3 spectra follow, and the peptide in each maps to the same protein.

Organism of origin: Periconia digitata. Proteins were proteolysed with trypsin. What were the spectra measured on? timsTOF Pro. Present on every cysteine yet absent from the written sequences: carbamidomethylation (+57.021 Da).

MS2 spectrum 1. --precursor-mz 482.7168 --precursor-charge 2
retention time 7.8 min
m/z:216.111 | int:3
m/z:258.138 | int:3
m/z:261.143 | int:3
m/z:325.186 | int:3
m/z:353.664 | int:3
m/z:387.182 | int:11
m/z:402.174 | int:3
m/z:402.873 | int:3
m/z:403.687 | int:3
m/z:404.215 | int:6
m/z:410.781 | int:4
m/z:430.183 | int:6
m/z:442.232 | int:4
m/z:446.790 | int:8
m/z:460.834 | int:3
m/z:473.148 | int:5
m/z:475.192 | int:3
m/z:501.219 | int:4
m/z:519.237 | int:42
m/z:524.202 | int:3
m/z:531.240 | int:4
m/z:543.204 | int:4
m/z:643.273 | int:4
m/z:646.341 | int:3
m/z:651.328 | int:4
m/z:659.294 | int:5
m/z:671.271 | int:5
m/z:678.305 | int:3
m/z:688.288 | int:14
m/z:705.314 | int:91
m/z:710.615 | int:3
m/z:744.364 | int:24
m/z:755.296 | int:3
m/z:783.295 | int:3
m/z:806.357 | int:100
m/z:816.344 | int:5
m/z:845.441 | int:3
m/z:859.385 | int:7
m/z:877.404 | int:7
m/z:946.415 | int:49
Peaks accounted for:
404.22 → y3 +QEK
519.24 → y4 +D
705.31 → y5 +W
806.36 → y6 +T
403.69 → y6^2
877.40 → y7 +A
387.18 → y3-NH3
688.29 → y5-NH3
859.39 → y7-H2O
671.27 → b6-H2O
Putative peptide: SATWDQEK
Certainty: secure

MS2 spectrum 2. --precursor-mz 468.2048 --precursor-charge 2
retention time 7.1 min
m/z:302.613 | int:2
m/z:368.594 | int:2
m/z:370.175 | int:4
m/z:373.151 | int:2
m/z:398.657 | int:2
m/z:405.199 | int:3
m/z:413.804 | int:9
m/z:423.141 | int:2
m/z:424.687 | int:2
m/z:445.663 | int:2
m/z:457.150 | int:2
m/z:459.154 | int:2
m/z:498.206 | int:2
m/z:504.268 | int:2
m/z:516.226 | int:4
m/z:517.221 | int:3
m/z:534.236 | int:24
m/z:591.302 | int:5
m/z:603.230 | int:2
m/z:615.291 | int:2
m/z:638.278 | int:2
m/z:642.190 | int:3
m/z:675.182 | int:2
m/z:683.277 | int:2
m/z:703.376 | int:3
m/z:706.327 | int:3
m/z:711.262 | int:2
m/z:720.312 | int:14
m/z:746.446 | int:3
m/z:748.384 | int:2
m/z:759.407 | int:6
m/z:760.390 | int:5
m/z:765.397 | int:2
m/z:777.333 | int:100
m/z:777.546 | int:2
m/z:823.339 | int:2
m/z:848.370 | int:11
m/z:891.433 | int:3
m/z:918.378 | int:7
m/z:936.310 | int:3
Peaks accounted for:
534.24 → y4
720.31 → y5 +W
777.33 → y6 +G
848.37 → y7 +A
424.69 → y7^2
516.23 → y4-H2O
Putative peptide: SAGWEEEK
Certainty: secure

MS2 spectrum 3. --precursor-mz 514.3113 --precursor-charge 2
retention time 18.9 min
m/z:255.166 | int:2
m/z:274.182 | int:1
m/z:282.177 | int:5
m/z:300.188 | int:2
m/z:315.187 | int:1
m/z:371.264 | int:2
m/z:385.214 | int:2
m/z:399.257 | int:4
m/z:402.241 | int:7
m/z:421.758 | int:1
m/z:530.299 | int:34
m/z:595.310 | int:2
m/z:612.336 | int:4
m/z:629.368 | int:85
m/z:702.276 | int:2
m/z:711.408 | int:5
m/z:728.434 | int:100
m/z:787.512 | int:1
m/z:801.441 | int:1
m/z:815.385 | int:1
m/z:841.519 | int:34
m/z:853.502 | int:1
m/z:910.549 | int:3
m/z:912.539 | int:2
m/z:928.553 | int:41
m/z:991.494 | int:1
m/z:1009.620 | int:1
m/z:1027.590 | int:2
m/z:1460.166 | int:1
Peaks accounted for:
274.18 → y2 +VR
402.24 → y3 +Q
530.30 → y4 +Q
629.37 → y5 +V
315.19 → y5^2
728.43 → y6 +V
841.52 → y7 +I
928.55 → y8 +S
300.19 → b3 +VSI
399.26 → b4 +V
853.50 → b8
385.21 → y3-NH3
612.34 → y5-NH3
711.41 → y6-NH3
910.55 → y8-H2O
282.18 → b3-H2O
371.26 → a4
Putative peptide: VSIVVQQVR
Certainty: secure

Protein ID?
Uncharacterized protein (PDIGIT_LOCUS7175, A0A9W4UFV2).

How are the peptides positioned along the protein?
VSIVVQQVR (248-256), SAGWEEEK (401-408), SATWDQEK (489-496).

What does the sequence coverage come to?
25 of its 1320 residues (2%).